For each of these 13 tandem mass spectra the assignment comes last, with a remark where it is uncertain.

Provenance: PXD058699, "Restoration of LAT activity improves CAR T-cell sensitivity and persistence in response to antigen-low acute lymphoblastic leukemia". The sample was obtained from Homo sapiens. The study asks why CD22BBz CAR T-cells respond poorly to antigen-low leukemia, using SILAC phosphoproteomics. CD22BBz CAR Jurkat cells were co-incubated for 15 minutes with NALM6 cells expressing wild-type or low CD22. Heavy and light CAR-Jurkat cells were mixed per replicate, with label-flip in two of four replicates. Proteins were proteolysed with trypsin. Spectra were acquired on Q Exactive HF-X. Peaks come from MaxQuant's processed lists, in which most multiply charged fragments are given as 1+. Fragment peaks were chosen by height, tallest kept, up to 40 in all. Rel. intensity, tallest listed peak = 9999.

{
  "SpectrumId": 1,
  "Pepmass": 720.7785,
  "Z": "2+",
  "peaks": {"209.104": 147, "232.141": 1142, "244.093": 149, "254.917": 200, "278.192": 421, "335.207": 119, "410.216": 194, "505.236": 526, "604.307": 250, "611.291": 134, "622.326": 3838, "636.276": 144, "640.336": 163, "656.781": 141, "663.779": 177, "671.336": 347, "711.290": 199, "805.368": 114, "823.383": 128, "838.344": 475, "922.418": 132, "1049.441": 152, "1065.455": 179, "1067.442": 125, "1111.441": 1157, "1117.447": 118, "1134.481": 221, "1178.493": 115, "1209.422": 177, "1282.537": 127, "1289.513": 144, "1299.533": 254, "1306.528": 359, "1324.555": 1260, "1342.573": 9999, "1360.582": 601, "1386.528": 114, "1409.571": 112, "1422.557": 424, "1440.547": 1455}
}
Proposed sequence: AHS[+79.9663]RDSSDSADGR [0.40]; AHSRDSS[+79.9663]DSADGR [0.30]; AHSRDS[+79.9663]SDSADGR [0.20]
The doubt is over which residue is modified.
Identified fragments, assuming the first: 1440.547: precursor | 1111.441: b11-H3PO4 | 232.141: y2 | 505.236: y5 | 838.344: b8-H3PO4 | 1134.481: y11-H3PO4 | 1065.455: y10 | 1209.422: b11 | 209.104: b2

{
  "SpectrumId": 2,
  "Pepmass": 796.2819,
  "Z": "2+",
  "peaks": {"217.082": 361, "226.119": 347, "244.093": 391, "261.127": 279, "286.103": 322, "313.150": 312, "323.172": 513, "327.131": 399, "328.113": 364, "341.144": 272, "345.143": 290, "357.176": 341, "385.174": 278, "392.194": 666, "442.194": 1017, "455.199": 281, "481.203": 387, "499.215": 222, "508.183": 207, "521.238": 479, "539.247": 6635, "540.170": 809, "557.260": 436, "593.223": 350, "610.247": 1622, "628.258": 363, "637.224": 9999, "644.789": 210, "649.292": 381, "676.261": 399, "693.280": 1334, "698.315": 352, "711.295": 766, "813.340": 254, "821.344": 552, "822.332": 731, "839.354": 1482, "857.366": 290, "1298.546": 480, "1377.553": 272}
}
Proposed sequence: TS[+79.9663]DVNETQPPQS[+79.9663]E [0.75]; T[+79.9663]SDVNETQPPQS[+79.9663]E [0.20]
The doubt is over which residue is modified.
Identified fragments, assuming the first: 637.224: y5 | 539.247: y5-H3PO4 | 442.194: y4-H3PO4 | 540.170: y4 | 323.172: int(QPP) | 244.093: int(NE) | 628.258: b6-H3PO4 | 217.082: y2-H3PO4 | 226.119: int(QP) | 286.103: b3-H3PO4 | 857.366: b8-H3PO4 | 345.143: y3-H3PO4 | 385.174: b4-H3PO4 | 499.215: b5-H3PO4

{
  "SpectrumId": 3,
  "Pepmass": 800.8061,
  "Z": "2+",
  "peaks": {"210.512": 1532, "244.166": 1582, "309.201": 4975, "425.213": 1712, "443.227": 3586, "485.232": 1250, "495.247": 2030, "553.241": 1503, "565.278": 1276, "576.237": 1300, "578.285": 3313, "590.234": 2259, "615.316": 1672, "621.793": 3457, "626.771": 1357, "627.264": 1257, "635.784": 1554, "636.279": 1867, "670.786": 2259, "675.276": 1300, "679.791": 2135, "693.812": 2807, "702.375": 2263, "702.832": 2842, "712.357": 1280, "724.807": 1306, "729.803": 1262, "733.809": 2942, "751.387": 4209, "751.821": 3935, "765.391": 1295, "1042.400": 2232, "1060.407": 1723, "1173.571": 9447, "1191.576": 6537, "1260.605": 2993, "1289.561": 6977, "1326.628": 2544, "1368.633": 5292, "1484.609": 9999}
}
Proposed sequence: GSS[+79.9663]PSHSATS[+79.9663]VHTSV [0.30]; GSS[+79.9663]PSHS[+79.9663]ATSVHTSV [0.20]; GSS[+79.9663]PSHSAT[+79.9663]SVHTSV [0.20]; GSS[+79.9663]PS[+79.9663]HSATSVHTSV [0.05]
The doubt is over which residue is modified.
Identified fragments, assuming the first: 1289.561: y12 | 1191.576: y12-H3PO4 | 751.821: precursor-H3PO4 2+ | 443.227: y4 | 679.791: y13-H3PO4 2+ | 636.279: y12-H2O 2+ | 1060.407: b11-H3PO4 | 425.213: y4-H2O | 553.241: y10 2+ | 712.357: y7-H3PO4

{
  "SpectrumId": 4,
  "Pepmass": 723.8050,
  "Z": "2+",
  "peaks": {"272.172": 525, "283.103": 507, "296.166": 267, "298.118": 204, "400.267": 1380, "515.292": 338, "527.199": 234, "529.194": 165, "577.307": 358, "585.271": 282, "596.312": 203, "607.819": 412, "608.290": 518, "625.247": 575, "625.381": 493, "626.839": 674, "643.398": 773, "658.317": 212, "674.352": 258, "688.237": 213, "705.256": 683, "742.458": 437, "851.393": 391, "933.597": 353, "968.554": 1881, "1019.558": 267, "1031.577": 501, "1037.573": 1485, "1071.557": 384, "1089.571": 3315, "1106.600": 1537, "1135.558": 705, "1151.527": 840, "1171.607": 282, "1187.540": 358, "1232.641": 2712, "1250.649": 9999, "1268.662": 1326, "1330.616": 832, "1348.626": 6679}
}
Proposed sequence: SGS[+79.9663]S[+79.9663]PEVKDKPR [0.50]; S[+79.9663]GSS[+79.9663]PEVKDKPR [0.45]
The doubt is over which residue is modified.
Identified fragments, assuming the first: 968.554: y8 | 1037.573: y9-H3PO4 | 400.267: y3 | 1135.558: y9 | 272.172: y2 | 625.381: y5-H2O | 742.458: y6 | 515.292: y4

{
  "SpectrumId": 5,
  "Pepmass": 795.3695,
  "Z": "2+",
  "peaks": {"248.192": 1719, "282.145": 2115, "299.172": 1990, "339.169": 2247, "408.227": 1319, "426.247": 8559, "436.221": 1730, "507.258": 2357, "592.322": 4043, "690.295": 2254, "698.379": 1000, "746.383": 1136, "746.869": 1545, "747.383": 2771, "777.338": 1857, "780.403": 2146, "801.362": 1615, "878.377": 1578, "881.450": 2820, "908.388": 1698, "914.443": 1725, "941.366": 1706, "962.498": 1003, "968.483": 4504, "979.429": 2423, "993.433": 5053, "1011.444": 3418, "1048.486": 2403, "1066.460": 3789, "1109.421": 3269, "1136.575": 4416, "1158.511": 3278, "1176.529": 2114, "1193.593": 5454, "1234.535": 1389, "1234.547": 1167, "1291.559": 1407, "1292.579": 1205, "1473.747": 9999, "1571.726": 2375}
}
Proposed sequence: QGLGPASTTSPS[+79.9663]PGPR [0.99]
Error: -0.1 ppm | Intensity explained: 53% | Residues whose order the peaks leave open: Q1-L3, P5-A6, P11-S12, P13-R16
Identified fragments: 426.247: y4 | 1193.593: y13-H3PO4 | 968.483: y10-H3PO4 | 1136.575: y12-H3PO4 | 592.322: y6-H3PO4 | 1066.460: y10 | 881.450: y9-H3PO4 | 979.429: y9 | 507.258: b6-NH3 | 690.295: y6 | 339.169: b4-NH3 | 780.403: y8-H3PO4 | 282.145: b3-NH3 | 299.172: b3 | 777.338: y7 | 436.221: b5-NH3 | 878.377: y8 | 1291.559: y13 | 1234.547: y12 | 746.383: precursor-H3PO4 2+

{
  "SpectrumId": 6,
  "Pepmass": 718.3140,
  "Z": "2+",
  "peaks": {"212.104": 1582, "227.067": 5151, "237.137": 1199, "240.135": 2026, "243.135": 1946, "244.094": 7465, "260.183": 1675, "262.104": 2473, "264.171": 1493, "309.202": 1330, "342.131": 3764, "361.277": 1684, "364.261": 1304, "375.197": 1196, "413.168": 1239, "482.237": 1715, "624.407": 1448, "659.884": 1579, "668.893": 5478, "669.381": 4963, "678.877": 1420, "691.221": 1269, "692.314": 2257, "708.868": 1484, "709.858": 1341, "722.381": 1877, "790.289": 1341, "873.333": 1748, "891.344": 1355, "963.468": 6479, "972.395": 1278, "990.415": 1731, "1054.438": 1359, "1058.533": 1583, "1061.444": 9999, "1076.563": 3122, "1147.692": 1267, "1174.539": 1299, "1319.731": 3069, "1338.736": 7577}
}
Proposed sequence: SGT[+79.9663]NNHVTVAIEN [0.80]; S[+79.9663]GTNNHVTVAIEN [0.20]
The doubt is over which residue is modified.
Identified fragments, assuming the first: 1061.444: b10 | 244.094: y2-H2O | 963.468: b10-H3PO4 | 262.104: y2 | 692.314: b7-H3PO4 | 243.135: int(IE) | 873.333: b8-H2O | 990.415: b9 | 482.237: b10-H3PO4 2+ | 891.344: b8 | 790.289: b7 | 1174.539: b11 | 972.395: b9-H2O | 691.221: b6 | 237.137: int(HV)

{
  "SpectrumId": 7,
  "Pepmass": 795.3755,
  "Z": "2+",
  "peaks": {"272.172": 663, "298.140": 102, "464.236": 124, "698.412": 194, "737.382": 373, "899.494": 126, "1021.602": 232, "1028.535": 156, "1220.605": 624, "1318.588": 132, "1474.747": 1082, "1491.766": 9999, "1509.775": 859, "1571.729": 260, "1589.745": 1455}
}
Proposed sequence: RTHS[+79.9663]EGSLLQEPR [0.60]; RT[+79.9663]HSEGSLLQEPR [0.30]
The doubt is over which residue is modified.
Identified fragments, assuming the first: 1589.745: precursor | 272.172: y2 | 1220.605: b11-H3PO4 | 1028.535: y9 | 1318.588: b11 | 899.494: y8 | 464.236: b4-H3PO4

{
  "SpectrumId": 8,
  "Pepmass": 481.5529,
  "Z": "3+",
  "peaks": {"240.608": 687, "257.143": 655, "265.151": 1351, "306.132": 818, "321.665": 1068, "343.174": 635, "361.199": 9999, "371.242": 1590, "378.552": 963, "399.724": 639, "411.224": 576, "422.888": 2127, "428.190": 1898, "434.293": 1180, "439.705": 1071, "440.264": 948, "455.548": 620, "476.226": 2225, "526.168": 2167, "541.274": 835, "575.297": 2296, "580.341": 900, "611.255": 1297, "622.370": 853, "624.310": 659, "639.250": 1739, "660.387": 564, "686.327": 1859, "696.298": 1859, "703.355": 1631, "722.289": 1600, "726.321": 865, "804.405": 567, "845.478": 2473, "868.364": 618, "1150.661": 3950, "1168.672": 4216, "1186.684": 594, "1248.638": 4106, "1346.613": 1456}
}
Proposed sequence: SRS[+79.9663]DITQVDWR [0.55]; S[+79.9663]RSDITQVDWR [0.45]
The doubt is over which residue is modified.
Identified fragments, assuming the first: 361.199: y2 | 575.297: y4 | 476.226: y3 | 526.168: b4 | 428.190: b4-H3PO4 | 686.327: y5-NH3 | 639.250: b5 | 703.355: y5 | 722.289: b6-H2O | 611.255: a5 | 321.665: b6-H3PO4 2+ | 541.274: b5-H3PO4 | 343.174: y5-H2O 2+ | 868.364: b7 | 804.405: y6

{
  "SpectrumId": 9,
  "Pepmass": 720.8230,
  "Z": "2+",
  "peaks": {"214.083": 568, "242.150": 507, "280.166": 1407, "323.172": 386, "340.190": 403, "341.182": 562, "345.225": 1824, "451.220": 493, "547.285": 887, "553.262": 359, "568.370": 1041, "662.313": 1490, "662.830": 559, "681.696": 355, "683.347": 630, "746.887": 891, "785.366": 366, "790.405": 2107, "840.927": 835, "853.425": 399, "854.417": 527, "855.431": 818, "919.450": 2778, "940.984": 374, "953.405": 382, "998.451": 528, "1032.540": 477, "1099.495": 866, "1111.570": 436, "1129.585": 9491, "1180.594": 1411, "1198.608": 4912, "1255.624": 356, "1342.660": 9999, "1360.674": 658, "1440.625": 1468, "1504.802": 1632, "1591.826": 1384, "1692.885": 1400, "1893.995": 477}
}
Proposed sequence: SGS[+79.9663]PLEKDSDGLR [0.80]; S[+79.9663]GSPLEKDSDGLR [0.20]
The doubt is over which residue is modified.
Identified fragments, assuming the first: 1129.585: y10 | 1198.608: y11-H3PO4 | 919.450: y8 | 790.405: y7 | 345.225: y3 | 662.313: y6 | 547.285: y5 | 214.083: b3-H3PO4 | 341.182: b7-H3PO4 2+ | 998.451: b10-H3PO4 | 451.220: y8-H2O 2+ | 1032.540: y9 | 1111.570: y10-H2O | 340.190: int(PLE) | 553.262: b6-H3PO4 | 1255.624: y12-H3PO4

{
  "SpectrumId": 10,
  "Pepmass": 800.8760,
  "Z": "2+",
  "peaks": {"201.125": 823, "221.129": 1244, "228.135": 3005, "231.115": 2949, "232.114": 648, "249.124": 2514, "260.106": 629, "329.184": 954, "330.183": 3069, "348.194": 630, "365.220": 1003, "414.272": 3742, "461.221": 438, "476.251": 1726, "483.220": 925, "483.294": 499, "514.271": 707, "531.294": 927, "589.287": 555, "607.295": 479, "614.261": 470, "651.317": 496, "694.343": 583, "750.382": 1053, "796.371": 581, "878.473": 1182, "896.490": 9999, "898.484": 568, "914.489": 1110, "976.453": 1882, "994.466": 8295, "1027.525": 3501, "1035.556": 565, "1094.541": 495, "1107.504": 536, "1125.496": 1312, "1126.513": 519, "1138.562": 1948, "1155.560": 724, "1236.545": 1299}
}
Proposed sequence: FTVQMPTSQS[+79.9663]PAVK [0.95]
Error: +0.4 ppm | Intensity explained: 80% | Residues whose order the peaks leave open: F1-T2, P6-T7, S8-S10, P11-K14
Identified fragments: 896.490: y9-H3PO4 | 994.466: y9 | 414.272: y4 | 1027.525: y10-H3PO4 | 330.183: b3-H2O | 228.135: int(VQ) | 231.115: b2-H2O | 249.124: b2 | 976.453: y9-H2O | 476.251: b4 | 1125.496: y10 | 1236.545: y11-NH3 | 221.129: a2 | 329.184: int(TVQ) | 201.125: int(TV) | 514.271: y10-H3PO4 2+ | 232.114: int(QM-CO) | 348.194: b3 | 260.106: int(QM) | 796.371: y7 | 589.287: b5-H2O | 1107.504: y10-H2O | 483.294: y5-H3PO4 | 607.295: b5

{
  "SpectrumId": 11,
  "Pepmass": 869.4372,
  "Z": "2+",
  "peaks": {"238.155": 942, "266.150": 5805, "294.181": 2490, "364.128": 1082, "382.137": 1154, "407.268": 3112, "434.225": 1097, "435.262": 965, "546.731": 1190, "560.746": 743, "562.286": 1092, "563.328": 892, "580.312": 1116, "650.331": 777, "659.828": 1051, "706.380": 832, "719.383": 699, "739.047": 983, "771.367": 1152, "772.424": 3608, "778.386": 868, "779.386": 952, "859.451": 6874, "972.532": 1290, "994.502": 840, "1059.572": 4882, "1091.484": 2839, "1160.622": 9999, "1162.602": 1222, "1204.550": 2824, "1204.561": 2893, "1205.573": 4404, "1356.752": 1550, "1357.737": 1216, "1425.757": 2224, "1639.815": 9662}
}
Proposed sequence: LTS[+79.9663]PVTSISPIQASEK [0.95]; LT[+79.9663]SPVTSISPIQASEK [0.05]
The doubt is over which residue is modified.
Error: +0.1 ppm | Intensity explained: 41% | Residues whose order the peaks leave open: L1-S3, P4-V5, P10-I11, A13-K16
Identified fragments, assuming the first: 1160.622: y11 | 859.451: y8 | 1059.572: y10 | 772.424: y7 | 1425.757: y14-H3PO4 | 1356.752: y13 | 972.532: y9 | 382.137: b3 | 434.225: y4 | 562.286: y5 | 364.128: b3-H2O

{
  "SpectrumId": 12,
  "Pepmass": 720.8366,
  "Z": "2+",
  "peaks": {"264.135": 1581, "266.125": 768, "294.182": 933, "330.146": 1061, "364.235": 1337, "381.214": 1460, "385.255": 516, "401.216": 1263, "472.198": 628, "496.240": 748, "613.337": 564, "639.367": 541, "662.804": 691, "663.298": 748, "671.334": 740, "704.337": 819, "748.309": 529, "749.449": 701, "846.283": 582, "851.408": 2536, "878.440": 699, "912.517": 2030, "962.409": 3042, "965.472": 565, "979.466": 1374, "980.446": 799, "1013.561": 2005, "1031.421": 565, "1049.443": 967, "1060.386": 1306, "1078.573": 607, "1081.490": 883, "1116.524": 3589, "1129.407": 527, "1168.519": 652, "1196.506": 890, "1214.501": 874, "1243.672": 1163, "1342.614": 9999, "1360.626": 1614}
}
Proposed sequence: LLHQFSFS[+79.9663]PER [0.80]; LLHQFS[+79.9663]FSPER [0.15]
The doubt is over which residue is modified.
Identified fragments, assuming the first: 1116.524: y9-H3PO4 | 851.408: y7-H3PO4 | 979.466: y8-H3PO4 | 364.235: b3 | 401.216: y3 | 1196.506: y9-H2O | 1214.501: y9 | 704.337: y6-H3PO4 | 639.367: b5

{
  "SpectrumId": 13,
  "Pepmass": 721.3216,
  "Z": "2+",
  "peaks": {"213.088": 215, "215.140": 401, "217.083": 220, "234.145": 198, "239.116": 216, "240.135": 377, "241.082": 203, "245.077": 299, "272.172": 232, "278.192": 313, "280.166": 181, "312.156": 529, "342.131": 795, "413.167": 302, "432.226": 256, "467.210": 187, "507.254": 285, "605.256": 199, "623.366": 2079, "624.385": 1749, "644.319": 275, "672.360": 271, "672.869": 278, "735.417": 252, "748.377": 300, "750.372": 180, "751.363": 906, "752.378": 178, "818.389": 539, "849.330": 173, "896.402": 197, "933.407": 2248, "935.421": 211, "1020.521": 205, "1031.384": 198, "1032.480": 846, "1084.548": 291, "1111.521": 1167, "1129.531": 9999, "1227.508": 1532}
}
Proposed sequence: TLPVDSSHGFS[+79.9663]SK [0.70]; TLPVDS[+79.9663]SHGFSSK [0.10]; TLPVDSS[+79.9663]HGFSSK [0.10]; TLPVDSSHGFSS[+79.9663]K [0.10]
The doubt is over which residue is modified.
Identified fragments, assuming the first: 1129.531: y11-H3PO4 | 933.407: y9-H3PO4 | 1227.508: y11 | 1032.480: y10-H3PO4 | 818.389: y8-H3PO4 | 312.156: int(PVD) | 215.140: b2 | 507.254: y5-H3PO4 | 644.319: y6-H3PO4 | 605.256: y11-H2O 2+ | 234.145: y2 | 1031.384: y9 | 467.210: y9-H3PO4 2+